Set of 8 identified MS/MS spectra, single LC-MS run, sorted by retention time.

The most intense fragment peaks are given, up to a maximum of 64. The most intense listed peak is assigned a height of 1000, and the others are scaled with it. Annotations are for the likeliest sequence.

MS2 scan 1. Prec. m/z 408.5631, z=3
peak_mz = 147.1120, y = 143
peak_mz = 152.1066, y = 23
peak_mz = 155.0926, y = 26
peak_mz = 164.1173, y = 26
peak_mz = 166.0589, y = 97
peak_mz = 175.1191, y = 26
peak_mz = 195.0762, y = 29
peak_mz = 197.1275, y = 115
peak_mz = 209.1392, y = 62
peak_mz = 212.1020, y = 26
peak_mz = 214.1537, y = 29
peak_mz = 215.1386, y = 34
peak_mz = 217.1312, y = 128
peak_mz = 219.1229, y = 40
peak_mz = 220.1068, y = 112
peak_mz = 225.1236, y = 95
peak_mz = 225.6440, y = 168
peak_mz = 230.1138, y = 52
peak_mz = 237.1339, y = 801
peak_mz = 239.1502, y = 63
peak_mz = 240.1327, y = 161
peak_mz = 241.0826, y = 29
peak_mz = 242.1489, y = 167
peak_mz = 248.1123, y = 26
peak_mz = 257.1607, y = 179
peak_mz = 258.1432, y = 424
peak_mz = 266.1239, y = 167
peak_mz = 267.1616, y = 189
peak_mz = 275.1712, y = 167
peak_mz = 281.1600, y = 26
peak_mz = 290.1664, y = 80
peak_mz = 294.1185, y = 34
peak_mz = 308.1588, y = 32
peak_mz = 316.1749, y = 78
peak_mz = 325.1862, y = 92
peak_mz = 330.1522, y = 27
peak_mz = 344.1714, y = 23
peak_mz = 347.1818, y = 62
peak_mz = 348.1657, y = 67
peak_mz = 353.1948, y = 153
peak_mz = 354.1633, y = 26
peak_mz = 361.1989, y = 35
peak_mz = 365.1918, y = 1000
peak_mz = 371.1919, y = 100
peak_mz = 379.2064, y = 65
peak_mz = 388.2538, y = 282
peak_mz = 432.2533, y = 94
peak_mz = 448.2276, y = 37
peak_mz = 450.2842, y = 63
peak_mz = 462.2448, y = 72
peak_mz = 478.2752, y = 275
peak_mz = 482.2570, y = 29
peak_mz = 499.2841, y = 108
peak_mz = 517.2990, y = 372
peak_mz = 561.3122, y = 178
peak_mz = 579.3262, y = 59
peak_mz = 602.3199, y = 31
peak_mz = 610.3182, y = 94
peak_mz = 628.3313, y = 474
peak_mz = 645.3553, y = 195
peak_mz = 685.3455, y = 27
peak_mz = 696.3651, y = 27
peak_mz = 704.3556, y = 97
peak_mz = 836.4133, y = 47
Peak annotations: 147.1120 = y1 +K | 275.1712 = y2 +Q | 388.2538 = y3 +L | 517.2990 = y4 +E | 645.3553 = y5 +Q | 237.1339 = b2 +VH | 365.1918 = b3 +Q | 478.2752 = b4 +L | 579.3262 = b5 +T | 290.1664 = b5^2 | 836.4133 = b7 +QE | 257.1607 = y2-18 | 258.1432 = y2-17 | 499.2841 = y4-18 | 628.3313 = y5-17 | 219.1229 = b2-18 | 347.1818 = b3-18 | 348.1657 = b3-17 | 561.3122 = b5-18 | 281.1600 = b5-18^2 | 209.1392 = a2 | 450.2842 = a4 | 197.1275 = int(LT-18) | 212.1020 = int(TQ-18) | 214.1537 = int(QL-28) | 215.1386 = int(LT) | 230.1138 = int(TQ) | 242.1489 = int(QL) | 266.1239 = int(HQ) | 371.1919 = int(QEL) | 379.2064 = int(HQL)
Peptide call: VHQLTQELQK
P(correct): 0.99
Observed mass: 1222.667 Da

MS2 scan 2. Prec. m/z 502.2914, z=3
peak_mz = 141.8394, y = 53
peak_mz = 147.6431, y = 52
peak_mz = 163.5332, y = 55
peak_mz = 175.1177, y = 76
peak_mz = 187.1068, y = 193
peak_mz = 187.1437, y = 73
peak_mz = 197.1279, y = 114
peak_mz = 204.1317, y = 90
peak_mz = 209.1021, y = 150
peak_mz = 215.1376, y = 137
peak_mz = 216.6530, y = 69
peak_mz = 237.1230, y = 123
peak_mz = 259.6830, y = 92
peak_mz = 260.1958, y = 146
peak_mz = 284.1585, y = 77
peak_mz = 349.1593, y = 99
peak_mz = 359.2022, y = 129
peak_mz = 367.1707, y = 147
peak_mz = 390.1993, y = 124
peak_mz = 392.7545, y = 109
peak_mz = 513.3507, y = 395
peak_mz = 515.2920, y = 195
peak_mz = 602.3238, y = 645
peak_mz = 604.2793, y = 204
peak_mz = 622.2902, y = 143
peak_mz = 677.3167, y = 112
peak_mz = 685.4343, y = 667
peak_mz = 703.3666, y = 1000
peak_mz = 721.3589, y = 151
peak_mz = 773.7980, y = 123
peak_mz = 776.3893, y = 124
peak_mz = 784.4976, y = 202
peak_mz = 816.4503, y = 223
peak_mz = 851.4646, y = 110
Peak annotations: 513.3507 = y4 | 685.4343 = y6 +TA | 784.4976 = y7 +V | 392.7545 = y7^2 | 209.1021 = b2 +AH | 367.1707 = b4 +SA | 622.2902 = b7 +PGT | 721.3589 = b8 +V | 349.1593 = b4-18 | 604.2793 = b7-18
Peptide call: AHSAPGTVVTAPLRK
P(correct): 0.90
Observed mass: 1503.852 Da

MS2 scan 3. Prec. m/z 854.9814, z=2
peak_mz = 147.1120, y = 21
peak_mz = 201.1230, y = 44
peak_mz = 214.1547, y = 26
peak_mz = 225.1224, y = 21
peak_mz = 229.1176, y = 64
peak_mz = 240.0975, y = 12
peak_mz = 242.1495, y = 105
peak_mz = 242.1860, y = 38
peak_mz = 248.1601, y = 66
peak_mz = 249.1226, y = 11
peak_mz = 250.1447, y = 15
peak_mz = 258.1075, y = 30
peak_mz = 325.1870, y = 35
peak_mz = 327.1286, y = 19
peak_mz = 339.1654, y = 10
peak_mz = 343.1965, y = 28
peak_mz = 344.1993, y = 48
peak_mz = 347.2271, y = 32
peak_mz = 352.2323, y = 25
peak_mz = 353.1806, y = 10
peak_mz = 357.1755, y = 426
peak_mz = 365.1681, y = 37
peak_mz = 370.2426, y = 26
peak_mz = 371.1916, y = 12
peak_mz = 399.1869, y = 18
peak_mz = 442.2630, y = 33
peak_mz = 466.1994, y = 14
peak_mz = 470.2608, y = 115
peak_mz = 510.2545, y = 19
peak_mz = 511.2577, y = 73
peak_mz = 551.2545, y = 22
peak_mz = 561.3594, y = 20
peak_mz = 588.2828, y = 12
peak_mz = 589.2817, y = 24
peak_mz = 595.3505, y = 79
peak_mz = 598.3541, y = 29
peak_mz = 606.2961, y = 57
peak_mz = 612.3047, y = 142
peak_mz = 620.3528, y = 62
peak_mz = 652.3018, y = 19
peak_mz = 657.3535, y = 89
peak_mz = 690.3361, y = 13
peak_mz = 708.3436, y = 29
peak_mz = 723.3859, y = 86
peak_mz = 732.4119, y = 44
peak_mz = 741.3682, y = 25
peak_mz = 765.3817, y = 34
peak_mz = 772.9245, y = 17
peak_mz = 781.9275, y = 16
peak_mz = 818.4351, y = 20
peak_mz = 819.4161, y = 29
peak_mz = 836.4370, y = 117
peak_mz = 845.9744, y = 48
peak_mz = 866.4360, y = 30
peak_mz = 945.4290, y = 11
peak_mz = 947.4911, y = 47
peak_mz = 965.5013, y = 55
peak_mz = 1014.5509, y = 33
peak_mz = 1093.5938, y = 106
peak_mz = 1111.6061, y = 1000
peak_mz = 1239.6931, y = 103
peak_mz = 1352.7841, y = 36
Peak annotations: 147.1120 = y1 +K | 347.2271 = y3 +TV | 561.3594 = y5 +TL | 1014.5509 = y10 | 1111.6061 = y11 +P | 1239.6931 = y12 +K | 620.3528 = y12^2 | 1352.7841 = y13 +L | 229.1176 = b2 +VE | 357.1755 = b3 +Q | 470.2608 = b4 +L | 598.3541 = b5 +K | 781.9275 = b15^2 | 1093.5938 = y11-18 | 732.4119 = y14-17^2 | 339.1654 = b3-18 | 723.3859 = b14-18^2 | 772.9245 = b15-18^2 | 201.1230 = a2 | 442.2630 = a4 | 845.9744 = precursor-18^2 | 214.1547 = int(QL-28) | 240.0975 = int(EQ-18) | 242.1495 = int(QL) | 242.1860 = int(LK) | 258.1075 = int(EQ) | 353.1806 = int(EQL-18) | 370.2426 = int(QLK) | 371.1916 = int(EQL) | 551.2545 = int(PGTTGH)
Peptide call: VEQLKPGTTGHTLTVK
P(correct): 0.99
Source protein: Uncharacterized protein At4g28440 (At4g28440, O49453) | Residues: 25-40 | Observed mass: 1707.948 Da

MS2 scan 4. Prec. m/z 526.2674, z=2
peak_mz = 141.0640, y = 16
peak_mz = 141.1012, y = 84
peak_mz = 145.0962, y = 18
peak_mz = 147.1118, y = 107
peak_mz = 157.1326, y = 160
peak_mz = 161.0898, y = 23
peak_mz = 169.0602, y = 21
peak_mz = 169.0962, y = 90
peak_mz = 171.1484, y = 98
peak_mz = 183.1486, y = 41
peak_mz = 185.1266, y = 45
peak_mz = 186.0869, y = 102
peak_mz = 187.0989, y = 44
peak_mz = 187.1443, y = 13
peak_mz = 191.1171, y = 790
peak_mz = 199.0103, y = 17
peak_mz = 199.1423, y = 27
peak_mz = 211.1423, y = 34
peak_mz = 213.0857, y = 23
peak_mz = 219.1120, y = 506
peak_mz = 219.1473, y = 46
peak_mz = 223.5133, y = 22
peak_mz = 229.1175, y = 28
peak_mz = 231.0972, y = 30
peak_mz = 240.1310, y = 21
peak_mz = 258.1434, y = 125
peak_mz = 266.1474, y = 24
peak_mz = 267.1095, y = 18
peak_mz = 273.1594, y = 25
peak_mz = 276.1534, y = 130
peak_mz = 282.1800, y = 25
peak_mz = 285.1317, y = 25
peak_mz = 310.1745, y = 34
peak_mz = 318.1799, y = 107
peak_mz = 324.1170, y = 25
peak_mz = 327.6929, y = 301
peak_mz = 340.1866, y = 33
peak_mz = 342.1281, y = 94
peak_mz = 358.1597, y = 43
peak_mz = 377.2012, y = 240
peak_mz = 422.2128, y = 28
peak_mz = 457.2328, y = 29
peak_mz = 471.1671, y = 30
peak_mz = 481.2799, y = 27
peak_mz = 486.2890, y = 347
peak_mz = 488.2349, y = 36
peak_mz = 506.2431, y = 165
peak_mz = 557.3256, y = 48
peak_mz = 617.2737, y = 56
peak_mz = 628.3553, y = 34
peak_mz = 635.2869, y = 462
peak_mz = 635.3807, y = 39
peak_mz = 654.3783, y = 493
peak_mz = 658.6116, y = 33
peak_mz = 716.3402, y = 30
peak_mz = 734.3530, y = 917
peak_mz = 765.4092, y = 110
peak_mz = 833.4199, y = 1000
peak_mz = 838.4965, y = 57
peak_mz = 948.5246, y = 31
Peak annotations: 147.1118 = y1 +K | 276.1534 = y2 +E | 377.2012 = y3 +T | 506.2431 = y4 +E | 635.2869 = y5 +E | 734.3530 = y6 +V | 833.4199 = y7 +V | 219.1120 = b2 +AF | 318.1799 = b3 +V | 258.1434 = y2-18 | 488.2349 = y4-18 | 617.2737 = y5-18 | 716.3402 = y6-18 | 191.1171 = a2 | 171.1484 = int(VV-28) | 199.1423 = int(VV) | 213.0857 = int(ET-18) | 229.1175 = int(VE) | 231.0972 = int(ET) | 358.1597 = int(VEE)
Peptide call: AFVVEETEK
P(correct): 0.99
Source protein: Protein disulfide-isomerase 5-1 (PDIL5-1, Q8GYD1) | Residues: 126-134 | Observed mass: 1050.520 Da

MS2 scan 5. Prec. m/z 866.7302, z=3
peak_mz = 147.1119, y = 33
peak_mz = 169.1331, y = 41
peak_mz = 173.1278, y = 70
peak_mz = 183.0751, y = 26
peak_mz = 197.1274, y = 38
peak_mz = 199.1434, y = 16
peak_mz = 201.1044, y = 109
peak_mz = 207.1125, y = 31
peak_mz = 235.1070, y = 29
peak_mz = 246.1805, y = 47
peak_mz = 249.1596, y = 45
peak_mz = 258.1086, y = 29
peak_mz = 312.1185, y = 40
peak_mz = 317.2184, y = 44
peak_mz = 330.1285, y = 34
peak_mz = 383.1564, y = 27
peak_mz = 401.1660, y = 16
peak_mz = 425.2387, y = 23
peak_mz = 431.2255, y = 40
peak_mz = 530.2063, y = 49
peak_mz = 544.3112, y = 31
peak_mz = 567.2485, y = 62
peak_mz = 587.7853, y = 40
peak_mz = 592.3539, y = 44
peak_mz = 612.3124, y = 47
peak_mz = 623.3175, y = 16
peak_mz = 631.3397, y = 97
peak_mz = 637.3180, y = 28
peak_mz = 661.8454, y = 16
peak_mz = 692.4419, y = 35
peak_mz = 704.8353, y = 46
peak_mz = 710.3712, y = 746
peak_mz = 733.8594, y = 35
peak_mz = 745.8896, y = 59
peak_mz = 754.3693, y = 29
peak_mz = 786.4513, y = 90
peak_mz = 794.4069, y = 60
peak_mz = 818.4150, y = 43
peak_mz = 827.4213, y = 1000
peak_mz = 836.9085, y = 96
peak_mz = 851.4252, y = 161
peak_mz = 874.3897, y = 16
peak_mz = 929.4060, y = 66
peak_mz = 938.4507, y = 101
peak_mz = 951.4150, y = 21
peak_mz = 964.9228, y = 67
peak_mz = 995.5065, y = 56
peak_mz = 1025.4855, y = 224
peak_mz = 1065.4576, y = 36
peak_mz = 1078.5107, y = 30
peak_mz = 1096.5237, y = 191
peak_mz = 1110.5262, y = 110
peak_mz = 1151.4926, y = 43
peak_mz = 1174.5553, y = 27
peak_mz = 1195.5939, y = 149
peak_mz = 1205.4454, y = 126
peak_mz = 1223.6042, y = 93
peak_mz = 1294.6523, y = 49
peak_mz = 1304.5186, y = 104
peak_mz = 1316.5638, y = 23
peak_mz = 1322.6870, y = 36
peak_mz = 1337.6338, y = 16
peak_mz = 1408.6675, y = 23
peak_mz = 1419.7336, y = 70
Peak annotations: 147.1119 = y1 +K | 246.1805 = y2 +V | 631.3397 = y6 | 794.4069 = y7 +Y | 851.4252 = y8 +G | 938.4507 = y9 +S | 1025.4855 = y10 +S | 1096.5237 = y11 +A | 1195.5939 = y12 +V | 1294.6523 = y13 +V | 330.1285 = b3 +EAE | 401.1660 = b4 +A | 530.2063 = b5 +E | 1205.4454 = b14 | 1304.5186 = b15 +V | 1078.5107 = y11-18 | 183.0751 = b2-18 | 312.1185 = b3-18 | 383.1564 = b4-18
Peptide call: EAEAESGGGGSGTDVVVASSGYGAQEVK
P(correct): 0.99
Observed mass: 2597.169 Da

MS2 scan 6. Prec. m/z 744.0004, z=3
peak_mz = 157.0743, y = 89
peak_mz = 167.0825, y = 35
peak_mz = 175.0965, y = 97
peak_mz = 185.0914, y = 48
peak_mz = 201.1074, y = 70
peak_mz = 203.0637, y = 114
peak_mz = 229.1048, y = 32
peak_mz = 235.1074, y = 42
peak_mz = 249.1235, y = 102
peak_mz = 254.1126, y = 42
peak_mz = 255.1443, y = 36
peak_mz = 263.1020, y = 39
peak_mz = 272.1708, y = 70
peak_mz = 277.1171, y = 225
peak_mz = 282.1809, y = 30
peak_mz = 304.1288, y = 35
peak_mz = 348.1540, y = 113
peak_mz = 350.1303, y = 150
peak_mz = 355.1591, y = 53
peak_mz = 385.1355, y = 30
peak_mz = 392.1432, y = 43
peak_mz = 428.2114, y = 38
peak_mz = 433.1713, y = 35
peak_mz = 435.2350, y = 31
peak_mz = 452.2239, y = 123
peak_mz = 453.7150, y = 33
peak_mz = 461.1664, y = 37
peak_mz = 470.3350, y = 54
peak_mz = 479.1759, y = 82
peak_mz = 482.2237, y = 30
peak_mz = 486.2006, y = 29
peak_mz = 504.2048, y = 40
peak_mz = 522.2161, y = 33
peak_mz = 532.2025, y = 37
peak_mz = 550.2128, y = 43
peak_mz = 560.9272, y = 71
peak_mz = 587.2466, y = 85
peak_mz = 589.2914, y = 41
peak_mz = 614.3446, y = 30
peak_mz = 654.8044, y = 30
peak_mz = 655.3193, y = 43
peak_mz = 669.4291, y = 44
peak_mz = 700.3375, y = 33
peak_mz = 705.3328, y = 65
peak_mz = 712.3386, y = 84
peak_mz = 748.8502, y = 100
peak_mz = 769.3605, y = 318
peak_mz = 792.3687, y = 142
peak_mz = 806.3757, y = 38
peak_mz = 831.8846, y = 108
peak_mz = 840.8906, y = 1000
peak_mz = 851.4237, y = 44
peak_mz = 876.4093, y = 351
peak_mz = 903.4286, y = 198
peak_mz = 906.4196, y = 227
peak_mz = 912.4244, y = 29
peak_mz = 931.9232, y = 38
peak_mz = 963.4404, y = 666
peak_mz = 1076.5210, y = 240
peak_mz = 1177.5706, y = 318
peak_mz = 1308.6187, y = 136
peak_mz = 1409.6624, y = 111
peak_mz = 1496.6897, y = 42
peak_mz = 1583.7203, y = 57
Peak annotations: 272.1708 = y2 +PR | 435.2350 = y3 +Y | 655.3193 = y5 +GY | 712.3386 = y6 +G | 769.3605 = y7 +G | 906.4196 = y8 +H | 453.7150 = y8^2 | 963.4404 = y9 +G | 482.2237 = y9^2 | 1076.5210 = y10 +I | 1177.5706 = y11 +T | 589.2914 = y11^2 | 1308.6187 = y12 +M | 654.8044 = y12^2 | 1409.6624 = y13 +T | 705.3328 = y13^2 | 1496.6897 = y14 +S | 748.8502 = y14^2 | 1583.7203 = y15 +S | 792.3687 = y15^2 | 840.8906 = y16^2 +P | 876.4093 = y17^2 +A | 203.0637 = b2 +SD | 350.1303 = b3 +F | 479.1759 = b4 +E | 550.2128 = b5 +A | 255.1443 = y2-17 | 831.8846 = y16-18^2 | 931.9232 = y18-18^2 | 461.1664 = b4-18 | 532.2025 = b5-18 | 522.2161 = a5 | 167.0825 = int(PS-18) | 185.0914 = int(PS) | 235.1074 = int(DF-28) | 249.1235 = int(FE-28) | 263.1020 = int(DF) | 277.1171 = int(FE) | 348.1540 = int(FEA) | 392.1432 = int(DFE)
Peptide call: SDFEAPSSTMTIGHGGGYYPR
P(correct): 0.99
Source protein: Nuclear speckle RNA-binding protein A (NSRA, A1A6K6) | Residues: 25-45 | Observed mass: 2228.979 Da

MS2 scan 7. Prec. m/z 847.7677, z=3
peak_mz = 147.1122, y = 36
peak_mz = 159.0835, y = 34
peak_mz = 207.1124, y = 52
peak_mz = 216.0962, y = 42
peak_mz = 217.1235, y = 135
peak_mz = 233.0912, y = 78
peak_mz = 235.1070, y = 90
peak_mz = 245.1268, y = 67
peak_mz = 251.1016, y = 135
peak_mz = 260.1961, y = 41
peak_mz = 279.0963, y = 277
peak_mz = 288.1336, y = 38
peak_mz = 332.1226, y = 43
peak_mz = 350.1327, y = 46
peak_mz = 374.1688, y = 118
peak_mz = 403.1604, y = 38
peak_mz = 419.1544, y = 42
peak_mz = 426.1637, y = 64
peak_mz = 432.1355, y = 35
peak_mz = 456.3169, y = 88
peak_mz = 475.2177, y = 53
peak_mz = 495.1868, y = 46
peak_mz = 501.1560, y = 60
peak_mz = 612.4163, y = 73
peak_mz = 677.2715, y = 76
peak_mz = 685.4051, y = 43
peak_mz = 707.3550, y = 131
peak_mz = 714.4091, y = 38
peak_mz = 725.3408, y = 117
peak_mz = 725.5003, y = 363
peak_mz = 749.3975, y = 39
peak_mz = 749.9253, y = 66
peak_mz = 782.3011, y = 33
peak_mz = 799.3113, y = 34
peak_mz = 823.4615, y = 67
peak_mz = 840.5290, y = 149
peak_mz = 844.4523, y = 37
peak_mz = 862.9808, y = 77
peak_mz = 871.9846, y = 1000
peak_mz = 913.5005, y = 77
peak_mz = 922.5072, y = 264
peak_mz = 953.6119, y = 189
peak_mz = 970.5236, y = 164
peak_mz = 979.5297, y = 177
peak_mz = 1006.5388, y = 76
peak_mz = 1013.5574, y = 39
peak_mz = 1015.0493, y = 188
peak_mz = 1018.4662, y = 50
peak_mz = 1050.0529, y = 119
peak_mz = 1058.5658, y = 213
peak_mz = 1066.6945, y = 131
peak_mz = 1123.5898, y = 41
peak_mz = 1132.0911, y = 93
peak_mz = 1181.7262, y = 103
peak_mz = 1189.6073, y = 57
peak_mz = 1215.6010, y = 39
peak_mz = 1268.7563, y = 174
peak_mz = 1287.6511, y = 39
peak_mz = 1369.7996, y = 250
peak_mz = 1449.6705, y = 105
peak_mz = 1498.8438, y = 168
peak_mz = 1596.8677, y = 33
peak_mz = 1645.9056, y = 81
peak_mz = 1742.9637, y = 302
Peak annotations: 147.1122 = y1 +K | 260.1961 = y2 +I | 456.3169 = y4 +PV | 612.4163 = y5 +R | 725.5003 = y6 +L | 840.5290 = y7 +D | 953.6119 = y8 +L | 1066.6945 = y9 +I | 1181.7262 = y10 +D | 1268.7563 = y11 +S | 1369.7996 = y12 +T | 685.4051 = y12^2 | 1498.8438 = y13 +E | 749.9253 = y13^2 | 1645.9056 = y14 +F | 823.4615 = y14^2 | 1742.9637 = y15 +P | 871.9846 = y15^2 | 922.5072 = y16^2 +T | 979.5297 = y17^2 +N | 1015.0493 = y18^2 +A | 1058.5658 = y19^2 +S | 1132.0911 = y20^2 +F | 1189.6073 = y21^2 +D | 279.0963 = b2 +YD | 426.1637 = b3 +F | 862.9808 = y15-18^2 | 913.5005 = y16-18^2 | 970.5236 = y17-18^2 | 1006.5388 = y18-17^2 | 1050.0529 = y19-17^2 | 1123.5898 = y20-17^2 | 495.1868 = b4-18 | 782.3011 = b7-17 | 251.1016 = a2 | 207.1124 = int(FS-28) | 216.0962 = int(NT) | 235.1070 = int(FS) | 245.1268 = int(PF) | 332.1226 = int(DFS-18) | 350.1327 = int(DFS) | 374.1688 = int(PFE) | 475.2177 = int(TPFE) | 677.2715 = int(PFETSD)
Peptide call: YDFSANTPFETSDILDLRPVIK
P(correct): 0.99
Observed mass: 2540.281 Da

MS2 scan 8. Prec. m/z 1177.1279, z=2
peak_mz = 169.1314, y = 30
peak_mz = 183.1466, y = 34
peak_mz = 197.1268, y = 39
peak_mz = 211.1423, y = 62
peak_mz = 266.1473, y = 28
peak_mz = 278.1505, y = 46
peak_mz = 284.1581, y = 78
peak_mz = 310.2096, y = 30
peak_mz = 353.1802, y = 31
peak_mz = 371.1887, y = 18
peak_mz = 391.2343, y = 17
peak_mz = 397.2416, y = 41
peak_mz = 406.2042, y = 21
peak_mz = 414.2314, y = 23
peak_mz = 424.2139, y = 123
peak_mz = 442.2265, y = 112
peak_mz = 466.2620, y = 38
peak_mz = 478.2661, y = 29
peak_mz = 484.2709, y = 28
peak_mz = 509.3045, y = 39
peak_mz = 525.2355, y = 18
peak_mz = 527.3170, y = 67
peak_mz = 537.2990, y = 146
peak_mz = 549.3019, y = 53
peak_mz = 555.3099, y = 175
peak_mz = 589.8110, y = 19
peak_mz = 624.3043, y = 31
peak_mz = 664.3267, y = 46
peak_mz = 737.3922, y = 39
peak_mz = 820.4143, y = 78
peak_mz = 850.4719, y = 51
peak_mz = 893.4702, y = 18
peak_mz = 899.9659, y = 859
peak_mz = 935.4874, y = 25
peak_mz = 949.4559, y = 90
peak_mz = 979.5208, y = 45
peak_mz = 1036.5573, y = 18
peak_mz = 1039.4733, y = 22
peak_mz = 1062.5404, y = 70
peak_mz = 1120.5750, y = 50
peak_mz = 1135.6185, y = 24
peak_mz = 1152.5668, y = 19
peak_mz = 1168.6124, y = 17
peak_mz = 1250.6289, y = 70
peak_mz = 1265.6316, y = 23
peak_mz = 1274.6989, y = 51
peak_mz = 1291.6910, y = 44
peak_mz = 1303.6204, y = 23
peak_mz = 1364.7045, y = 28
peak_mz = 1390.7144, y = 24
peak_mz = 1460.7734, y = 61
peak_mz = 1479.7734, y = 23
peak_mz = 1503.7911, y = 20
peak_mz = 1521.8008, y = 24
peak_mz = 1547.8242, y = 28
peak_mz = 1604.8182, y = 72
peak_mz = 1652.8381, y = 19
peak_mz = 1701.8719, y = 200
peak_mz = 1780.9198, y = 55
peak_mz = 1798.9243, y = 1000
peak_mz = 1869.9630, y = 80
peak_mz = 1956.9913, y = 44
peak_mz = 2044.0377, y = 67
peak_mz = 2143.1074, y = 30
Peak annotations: 278.1505 = y2 +MK | 391.2343 = y3 +I | 478.2661 = y4 +S | 549.3019 = y5 +A | 664.3267 = y6 +D | 820.4143 = y8 +GV | 949.4559 = y9 +E | 1062.5404 = y10 +I | 1274.6989 = y12 +VL | 1460.7734 = y13 +W | 1604.8182 = y15 +GS | 1701.8719 = y16 +P | 1798.9243 = y17 +P | 899.9659 = y17^2 | 1869.9630 = y18 +A | 935.4874 = y18^2 | 1956.9913 = y19 +S | 2044.0377 = y20 +S | 2143.1074 = y21 +V | 1120.5750 = y22^2 +P | 211.1423 = b2 +IP | 310.2096 = b3 +V | 397.2416 = b4 +S | 484.2709 = b5 +S | 555.3099 = b6 +A | 893.4702 = b10 | 1291.6910 = b13 +WVL | 1780.9198 = y17-18 | 466.2620 = b5-18 | 537.2990 = b6-18 | 183.1466 = a2 | 527.3170 = a6 | 1168.6124 = precursor-17^2 | 169.1314 = int(PV-28) | 197.1268 = int(PV) | 266.1473 = int(APP) | 284.1581 = int(PVS) | 353.1802 = int(SAPP) | 371.1887 = int(PVSS) | 442.2265 = int(PVSSA) | 624.3043 = int(PPGSWV)
Peptide call: IPVSSAPPGSWVLIEGVDASIMK
P(correct): 0.99
Observed mass: 2352.241 Da

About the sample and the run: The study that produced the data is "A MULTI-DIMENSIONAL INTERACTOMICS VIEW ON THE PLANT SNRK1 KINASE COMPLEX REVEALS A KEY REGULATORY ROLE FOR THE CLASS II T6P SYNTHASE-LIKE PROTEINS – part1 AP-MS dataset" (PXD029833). Species of origin: Arabidopsis thaliana. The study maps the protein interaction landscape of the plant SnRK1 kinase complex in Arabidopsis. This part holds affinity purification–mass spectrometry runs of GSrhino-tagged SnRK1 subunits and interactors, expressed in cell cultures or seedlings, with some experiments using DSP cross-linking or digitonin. The protease here was trypsin.